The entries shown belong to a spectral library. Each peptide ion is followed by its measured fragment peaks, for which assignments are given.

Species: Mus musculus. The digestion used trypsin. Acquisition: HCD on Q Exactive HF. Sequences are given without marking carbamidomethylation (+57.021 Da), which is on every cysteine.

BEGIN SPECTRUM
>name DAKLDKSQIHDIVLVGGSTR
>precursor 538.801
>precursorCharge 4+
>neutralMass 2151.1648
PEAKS
110.072	16 H immonium
115.087	2
116.071	2
120.081	15
129.103	62 int. VG-CO
130.087	5
133.043	2
136.076	7
143.082	2
147.113	6
157.097	3 int. VG
158.093	6 y1-NH3
159.077	5 a2
171.077	2 int. ST-H2O
173.129	2
175.119	16 y1
185.092	2
185.165	8 int. IV-CO
187.072	2 b2
187.144	2
189.087	2 int. ST
197.165	3
199.108	2
200.140	3 int. AK
201.124	4 int. LD-CO
202.083	2 int. GGS
204.080	2
212.103	2
213.087	3
213.160	3 int. IV
217.082	2
226.119	5
229.119	2 int. LD
235.119	2
240.135	3
241.130	2
242.187	3 int. KL
244.130	2 int. DK
251.122	2
251.151	3 int. IH
253.093	13 int. HD
258.145	4
259.141	5 y2-NH3
267.109	2
276.167	4 y2
285.120	3
297.156	4 b3-H2O
298.140	7 b3-NH3
301.130	2
315.167	4 b3
346.173	3 y3-NH3
348.167	2
357.213	3 int. KLD
363.199	4 y3
366.177	6 int. IHD
403.194	2 y4-NH3
410.240	5 b4-H2O
417.883	4 b11(3+)
420.221	17 y4
428.251	11 b4
442.206	3
446.245	3
459.232	3 y5-H2O
460.216	7 y5-NH3
465.246	2 int. HDIV
475.775	2
477.242	100 y5
533.289	4
543.278	6 b5
568.808	6 b10(2+)
572.306	2
576.311	43 y6
581.268	3
590.226	6
590.327	2
605.371	3
617.315	3 b11-H2O(2+)
626.321	23 b11(2+)
650.387	3
652.416	2
668.866	5
671.376	2 b6
682.864	9 b12(2+)
689.396	17 y7
709.362	5
718.400	2
732.398	5 b13(2+)
732.899	5 y14-NH3(2+)
771.434	2 y8-NH3
788.463	2 y8
822.447	4
824.391	6
857.478	2
858.479	5 b16-NH3(2+)
937.475	10
940.491	2
999.550	4 b9
1036.542	3
1050.561	4
1149.631	3
END SPECTRUM
Match probability: 0.99

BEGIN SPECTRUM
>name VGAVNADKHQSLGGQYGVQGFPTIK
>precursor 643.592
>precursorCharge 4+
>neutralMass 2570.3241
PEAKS
110.072	14 H immonium
119.050	12
120.081	40 F immonium
129.066	7 int. GA
129.103	59 a2
130.087	16 y1-NH3
133.043	9
136.076	100 Y immonium
141.066	5
143.118	11 int. AV-CO
147.113	25 y1
157.097	47 b2
161.038	4
168.077	5
169.097	6
171.113	14 int. AV
173.129	8 int. SL-CO
175.119	6
177.102	5
178.065	13
181.097	29 int. PT-H2O
183.113	21 int. SL-H2O
186.088	11 int. NA
187.144	6
199.108	15 int. PT
200.140	4 a3
201.123	6 int. SL
204.134	5
214.119	7 int. VN
226.119	4
228.135	68 b3
240.134	5
242.187	4 y2-H2O
243.109	7 int. GGQ
244.130	5 int. DK
244.166	10
247.108	5
254.150	6
256.166	6
260.197	24 y2
272.161	5
282.182	5
285.156	8 int. AVN
294.182	16 y5-H2O(2+)
297.156	6
299.208	22 a4
301.187	9
303.303	5
312.192	5 int. PTI
316.129	6
325.151	5
325.188	5
327.203	11 b4
333.156	8 int. QGF
342.178	7 int. GAVN
361.245	11 y3
371.229	10
385.187	8
386.722	12 y7-H2O(2+)
396.224	9
413.215	4
424.220	10 b5-NH3
430.230	8
440.288	18 y4-H2O
441.247	5 b5
458.200	5
458.298	97 y4
495.258	6 b6-NH3
496.219	14
498.272	7
512.283	4 b6
554.280	7 b11(2+)
605.367	13 y5
659.373	6
662.388	53 y6
672.370	5
676.357	14 y13(2+)
731.875	15 b15(2+)
732.376	17 b15(2+) M+1
755.409	6 b8
761.470	21
772.435	16 y7-H2O
773.420	45 y7-NH3
790.447	41 y7
836.436	5
874.448	5 b9-H2O
874.552	5
886.567	4
889.515	7 y8
946.535	8 y9
951.465	12
979.475	6
1008.485	6
1020.522	5 b10
1025.510	5
1136.544	8
1171.549	5
1242.588	4
1356.628	6
1357.628	8
END SPECTRUM
Match probability: 0.99